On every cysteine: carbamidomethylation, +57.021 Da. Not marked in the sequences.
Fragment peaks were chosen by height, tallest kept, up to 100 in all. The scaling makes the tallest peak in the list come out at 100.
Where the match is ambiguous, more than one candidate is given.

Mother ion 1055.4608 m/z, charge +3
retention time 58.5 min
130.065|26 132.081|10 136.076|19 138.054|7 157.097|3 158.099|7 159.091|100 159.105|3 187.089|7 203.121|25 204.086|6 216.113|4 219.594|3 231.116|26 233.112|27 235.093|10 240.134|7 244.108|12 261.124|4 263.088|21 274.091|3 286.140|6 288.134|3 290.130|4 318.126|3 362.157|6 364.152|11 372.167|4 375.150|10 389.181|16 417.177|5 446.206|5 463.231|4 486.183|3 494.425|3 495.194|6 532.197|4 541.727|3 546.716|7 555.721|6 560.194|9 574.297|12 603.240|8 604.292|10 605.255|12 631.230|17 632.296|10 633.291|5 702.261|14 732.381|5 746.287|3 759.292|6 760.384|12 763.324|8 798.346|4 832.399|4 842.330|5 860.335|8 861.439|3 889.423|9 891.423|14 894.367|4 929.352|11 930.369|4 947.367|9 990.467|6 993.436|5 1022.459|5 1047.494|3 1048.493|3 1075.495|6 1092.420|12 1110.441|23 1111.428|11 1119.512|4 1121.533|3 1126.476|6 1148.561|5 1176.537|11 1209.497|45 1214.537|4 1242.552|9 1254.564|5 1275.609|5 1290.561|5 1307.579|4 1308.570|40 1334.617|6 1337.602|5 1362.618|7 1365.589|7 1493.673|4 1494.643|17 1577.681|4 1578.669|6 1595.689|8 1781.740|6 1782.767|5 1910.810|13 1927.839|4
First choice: CFDHAAGTSYVVGETWEKPYQGWMMVD - 99%
Modified residues: only the fixed ones
Molecular formula: C142H198N34O43S3
Precursor error: +2.9 ppm
Measured neutral mass: 3163.361 Da
Specificity: one end was not made by the enzyme
What each peak is: immonium W at 159.09 | b11 at 1209.50 | b12 at 1308.57 | y2 at 233.11 | int. MV at 231.12 | int. MV-CO at 203.12 | b10 at 1110.44 | int. MM at 263.09 | immonium Y at 136.08 | b5 at 631.23 | b14 at 1494.64 | int. PYQ at 389.18 | b6 at 702.26 | b17 at 1910.81 | b10-H2O at 1092.42 | b11++ at 605.26 | int. GW at 244.11 | y3 at 364.15 | b9-H2O at 929.35 | int. GWM at 375.15 | int. MM-CO at 235.09 | b9 at 947.37 | b4 at 560.19 | b22++ at 1242.55 | b8 at 860.34 | int. PYQGWM at 763.32 | b15 at 1595.69 | b10-H2O++ at 546.72 | b13 at 1365.59 | y24-H2O++ at 1362.62 | b16 at 1781.74 | y9 at 1126.48 | int. MMV at 362.16 | y4 at 495.19 | b10++ at 555.72 | b7 at 759.29 | int. VGE at 286.14 | int. PYQG at 446.21 | int. ETW at 417.18 | a13 at 1337.60 | y14-NH3 at 1782.77 | b12-H2O at 1290.56 | y10 at 1254.56 | b8-H2O at 842.33 | b15++ at 798.35 | y26-H2O++ at 1493.67 | int. QGW at 372.17 | int. PY at 261.12 | a4 at 532.20 | int. WM-CO at 290.13 | b15-H2O at 1577.68 | int. GW-CO at 216.11 | int. VG at 157.10 | int. WM at 318.13 | int. TW at 288.13

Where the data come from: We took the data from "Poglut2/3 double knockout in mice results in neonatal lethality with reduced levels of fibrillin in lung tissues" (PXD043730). Taxonomy: Mus musculus. Proteins were proteolysed with trypsin. The instrument was Q Exactive, and the fragmentation method was HCD.